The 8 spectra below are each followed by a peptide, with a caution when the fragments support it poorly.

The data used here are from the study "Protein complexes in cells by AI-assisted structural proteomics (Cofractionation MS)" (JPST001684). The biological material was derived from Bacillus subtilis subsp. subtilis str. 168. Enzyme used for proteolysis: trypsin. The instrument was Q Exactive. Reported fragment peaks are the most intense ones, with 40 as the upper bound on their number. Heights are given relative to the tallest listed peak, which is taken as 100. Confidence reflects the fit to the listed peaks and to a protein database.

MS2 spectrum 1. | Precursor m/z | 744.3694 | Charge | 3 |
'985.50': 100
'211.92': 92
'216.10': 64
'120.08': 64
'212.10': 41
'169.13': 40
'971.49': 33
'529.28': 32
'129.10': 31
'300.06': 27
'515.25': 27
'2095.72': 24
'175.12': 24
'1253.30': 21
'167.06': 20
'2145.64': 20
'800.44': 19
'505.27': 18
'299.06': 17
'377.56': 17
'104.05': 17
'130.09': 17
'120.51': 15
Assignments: 175.12 [y1], 529.28 [y4], 800.44 [y7], 985.50 [y9], 120.08 [immonium F]
Putative peptide: QAEAEEFVQTLGQSLANPE(me)R (unlikely)

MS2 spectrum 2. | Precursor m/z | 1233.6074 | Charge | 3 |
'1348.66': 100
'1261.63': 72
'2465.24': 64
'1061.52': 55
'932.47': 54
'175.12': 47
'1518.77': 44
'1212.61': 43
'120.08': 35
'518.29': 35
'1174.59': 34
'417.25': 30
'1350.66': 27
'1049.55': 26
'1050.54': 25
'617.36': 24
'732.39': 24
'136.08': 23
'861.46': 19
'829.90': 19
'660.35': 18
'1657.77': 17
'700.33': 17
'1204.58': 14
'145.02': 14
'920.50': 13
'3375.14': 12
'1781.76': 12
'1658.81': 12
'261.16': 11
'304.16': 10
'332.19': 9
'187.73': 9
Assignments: 175.12 [y1], 304.16 [y2], 417.25 [y3], 518.29 [y4], 617.36 [y5], 732.39 [y6], 932.47 [y8], 1061.52 [y9], 1174.59 [y10], 1261.63 [y11], 1348.66 [y12], 1518.77 [y14], 660.35 [b6], 920.50 [b8], 1049.55 [b9], 1212.61 [b10], 261.16 [LF internal], 120.08 [immonium F], 136.08 [immonium Y]
Putative peptide: RLGFGELFEYSTQEFLEMGLSSLEAEDVTLER with an M+3 precursor (probable)
Modifications: none | Intensity explained: 72% | Bond coverage: 16 of 31 | Protein's organism: Bacillus subtilis

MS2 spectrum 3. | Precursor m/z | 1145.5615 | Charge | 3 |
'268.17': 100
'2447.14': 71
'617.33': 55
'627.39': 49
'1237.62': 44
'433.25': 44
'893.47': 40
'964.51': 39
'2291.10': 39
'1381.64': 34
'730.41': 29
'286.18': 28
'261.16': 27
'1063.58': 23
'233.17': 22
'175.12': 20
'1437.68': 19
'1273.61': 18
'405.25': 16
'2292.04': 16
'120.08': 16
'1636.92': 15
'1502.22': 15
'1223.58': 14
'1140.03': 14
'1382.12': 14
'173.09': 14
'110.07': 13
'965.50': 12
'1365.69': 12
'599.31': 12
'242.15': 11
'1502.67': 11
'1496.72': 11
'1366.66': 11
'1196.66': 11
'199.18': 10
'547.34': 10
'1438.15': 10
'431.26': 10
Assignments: 175.12 [y1], 431.26 [y3], 617.33 [y5], 730.41 [y6], 893.47 [y7], 964.51 [y8], 1063.58 [y9], 1237.62 [y10], 1496.72 [y12], 1223.58 [y21²⁺], 173.09 [b2], 286.18 [b3], 433.25 [b4], 599.31 [y5-H2O], 268.17 [b3-H2O], 405.25 [a4], 233.17 [LF-CO internal], 242.15 [IQ internal], 261.16 [LF internal], 110.07 [immonium H], 120.08 [immonium F]
Putative peptide: ATLFIQSEVPAHAQAGWMMQC[+71.0371]VAYIGELE[+14.0157]R (unlikely)

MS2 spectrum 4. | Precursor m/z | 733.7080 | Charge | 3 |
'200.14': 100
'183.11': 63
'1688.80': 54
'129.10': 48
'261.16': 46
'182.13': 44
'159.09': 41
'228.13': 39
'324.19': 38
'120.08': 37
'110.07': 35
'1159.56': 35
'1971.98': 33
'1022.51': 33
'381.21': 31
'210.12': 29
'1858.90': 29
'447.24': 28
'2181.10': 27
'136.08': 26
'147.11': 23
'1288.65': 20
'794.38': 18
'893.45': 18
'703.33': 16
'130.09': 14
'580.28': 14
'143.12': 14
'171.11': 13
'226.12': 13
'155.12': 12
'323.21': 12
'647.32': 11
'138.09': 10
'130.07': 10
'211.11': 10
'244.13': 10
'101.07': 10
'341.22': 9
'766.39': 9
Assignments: 147.11 [y1], 261.16 [y2], 447.24 [y3], 647.32 [y5], 794.38 [y6], 893.45 [y7], 1159.56 [y9], 580.28 [y9²⁺], 1688.80 [y14], 1858.90 [y16], 1971.98 [y17], 228.13 [b2], 341.22 [b3], 129.10 [y1-H2O], 130.09 [y1-NH3], 244.13 [y2-NH3], 210.12 [b2-H2O], 211.11 [b2-NH3], 323.21 [b3-H2O], 324.19 [b3-NH3], 381.21 [b4-NH3], 1288.65 [b12-H2O], 101.07 [a1], 200.14 [a2], 143.12 [LG-CO internal], 171.11 [LG internal], 110.07 [immonium H], 120.08 [immonium F], 159.09 [immonium W]
Putative peptide: QVLGLSADE(me)LHEVFAEWNK (possible) / QVLGLSAD(me)ELHEVFAEWNK (unlikely)
Protein's organism: Bacillus subtilis

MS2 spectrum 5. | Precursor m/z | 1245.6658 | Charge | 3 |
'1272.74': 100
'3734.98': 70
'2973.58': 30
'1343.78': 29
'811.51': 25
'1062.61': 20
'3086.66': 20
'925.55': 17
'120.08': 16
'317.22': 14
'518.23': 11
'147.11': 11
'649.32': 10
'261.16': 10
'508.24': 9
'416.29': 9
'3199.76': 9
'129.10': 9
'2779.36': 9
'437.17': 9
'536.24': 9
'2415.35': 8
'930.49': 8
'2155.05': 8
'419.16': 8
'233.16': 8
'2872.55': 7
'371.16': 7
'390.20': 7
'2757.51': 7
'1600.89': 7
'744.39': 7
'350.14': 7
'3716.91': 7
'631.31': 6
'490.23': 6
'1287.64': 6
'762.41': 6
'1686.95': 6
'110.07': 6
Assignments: 147.11 [y1], 317.22 [y3], 416.29 [y4], 811.51 [y8], 925.55 [y9], 1062.61 [y10], 1272.74 [y12], 1343.78 [y13], 1686.95 [y16], 2757.51 [y25], 2872.55 [y26], 2973.58 [y27], 3086.66 [y28], 3199.76 [y29], 350.14 [b3], 437.17 [b4], 536.24 [b5], 649.32 [b6], 762.41 [b7], 129.10 [y1-H2O], 419.16 [b4-H2O], 518.23 [b5-H2O], 631.31 [b6-H2O], 744.39 [b7-H2O], 508.24 [a5], 3734.98 [precursor], 110.07 [immonium H], 120.08 [immonium F]
Putative peptide: FSDSVLLTDETIKEIEDISE(me)LAPLHNPANIVGIK (unlikely)

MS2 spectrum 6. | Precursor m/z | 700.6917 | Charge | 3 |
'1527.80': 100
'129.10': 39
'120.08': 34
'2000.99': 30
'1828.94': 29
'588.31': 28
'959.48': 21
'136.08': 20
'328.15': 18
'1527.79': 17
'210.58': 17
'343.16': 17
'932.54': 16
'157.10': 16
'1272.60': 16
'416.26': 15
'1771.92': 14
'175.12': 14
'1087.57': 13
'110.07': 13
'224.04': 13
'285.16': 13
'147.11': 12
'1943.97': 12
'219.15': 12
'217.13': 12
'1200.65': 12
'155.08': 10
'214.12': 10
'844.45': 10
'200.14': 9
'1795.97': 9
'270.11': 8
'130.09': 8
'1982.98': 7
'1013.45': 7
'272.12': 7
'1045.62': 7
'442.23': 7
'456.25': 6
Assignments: 175.12 [y1], 416.26 [y3], 588.31 [y5], 844.45 [y7], 959.48 [y8], 1087.57 [y9], 1200.65 [y10], 1527.80 [y13], 1771.92 [y15], 1828.94 [y16], 1943.97 [y17], 2000.99 [y18], 157.10 [b2], 272.12 [b3], 1982.98 [y18-H2O], 129.10 [a2], 155.08 [GP internal], 270.11 [DGP internal], 328.15 [PTE internal], 120.08 [immonium F]
Putative peptide: VGDGPFPTELKDE(me)IGDQIR (probable)
Modifications: methylation on E13 | Intensity explained: 65% | Bond coverage: 12 of 18 | Protein's organism: Bacillus subtilis

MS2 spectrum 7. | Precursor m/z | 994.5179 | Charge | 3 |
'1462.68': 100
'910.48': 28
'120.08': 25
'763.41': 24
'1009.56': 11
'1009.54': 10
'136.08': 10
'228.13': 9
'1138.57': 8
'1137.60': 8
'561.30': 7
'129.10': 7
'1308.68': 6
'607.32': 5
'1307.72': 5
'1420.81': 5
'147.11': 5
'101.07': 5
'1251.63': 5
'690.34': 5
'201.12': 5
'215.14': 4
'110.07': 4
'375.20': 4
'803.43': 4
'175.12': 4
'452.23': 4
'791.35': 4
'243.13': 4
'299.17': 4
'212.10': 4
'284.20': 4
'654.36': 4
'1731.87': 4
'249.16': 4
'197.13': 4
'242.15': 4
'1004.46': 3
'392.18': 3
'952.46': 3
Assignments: 175.12 [y1], 561.30 [y5], 690.34 [y6], 803.43 [y7], 1462.68 [y12], 1731.87 [y15], 1308.68 [y23²⁺], 607.32 [b5], 763.41 [b7], 910.48 [b8], 1009.54 [b9], 1137.60 [b10], 1307.72 [b12], 654.36 [b12²⁺], 1420.81 [b13], 1004.46 [y8-NH3], 197.13 [VP internal], 201.12 [TV internal], 212.10 [PN internal], 215.14 [EL-CO internal], 228.13 [VQ internal], 242.15 [LQ internal], 243.13 [EL internal], 284.20 [IGL internal], 299.17 [LQG internal], 375.20 [FVQ internal], 101.07 [immonium Q], 110.07 [immonium H], 120.08 [immonium F]
Putative peptide: HVELQGVFVQIGLVPNTEW(diox)LEGTVER (probable)
Modifications: dioxidation on W19 | Intensity explained: 82% | Bond coverage: 14 of 25 | Protein's organism: Bacillus subtilis

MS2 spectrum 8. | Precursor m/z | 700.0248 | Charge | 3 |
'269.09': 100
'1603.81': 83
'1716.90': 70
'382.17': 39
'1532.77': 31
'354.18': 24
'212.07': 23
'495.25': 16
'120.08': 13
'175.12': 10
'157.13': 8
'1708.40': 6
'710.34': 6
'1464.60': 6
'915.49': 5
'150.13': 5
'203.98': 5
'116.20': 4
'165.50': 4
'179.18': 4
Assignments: 175.12 [y1], 710.34 [y12²⁺], 1532.77 [y13], 1603.81 [y14], 1716.90 [y15], 915.49 [y16²⁺], 212.07 [b2], 269.09 [b3], 382.17 [b4], 495.25 [b5], 354.18 [a4]
Putative peptide: N(-nh3)NGLIALSLREDDELMGVR (unlikely) / NN(-nh3)GLIALSLREDDELMGVR (unlikely)